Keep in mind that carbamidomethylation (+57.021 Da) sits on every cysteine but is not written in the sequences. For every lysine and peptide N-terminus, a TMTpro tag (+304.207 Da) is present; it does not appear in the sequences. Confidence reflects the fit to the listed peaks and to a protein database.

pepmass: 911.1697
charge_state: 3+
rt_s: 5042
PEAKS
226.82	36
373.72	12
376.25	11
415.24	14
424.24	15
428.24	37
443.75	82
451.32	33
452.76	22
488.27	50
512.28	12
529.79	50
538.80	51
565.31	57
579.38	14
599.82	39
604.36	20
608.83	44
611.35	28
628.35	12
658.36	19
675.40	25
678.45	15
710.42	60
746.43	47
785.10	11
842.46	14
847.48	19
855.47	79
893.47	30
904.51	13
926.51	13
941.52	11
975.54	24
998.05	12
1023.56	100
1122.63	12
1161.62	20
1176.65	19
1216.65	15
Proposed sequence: EAVAATGATASVIYVPAPFCK, firm
Modifications: only the fixed ones
Precursor mass error: -1.4 ppm
Explained intensity: 40%
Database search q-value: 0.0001
Neutral mass: 2730.487 Da
Assigned peaks:
1023.56,y6
855.47,y4
746.43,b5
428.24,y4^2+
451.32,y1
611.35,y2
675.40,b4
975.54,b8
604.36,b3
847.48,b6
1216.65,b11-H2O
904.51,b7
926.51,y5
512.28,y6^2+
1122.63,y7

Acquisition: Cleavage enzyme: trypsin. Recorded on Orbitrap Fusion Lumos.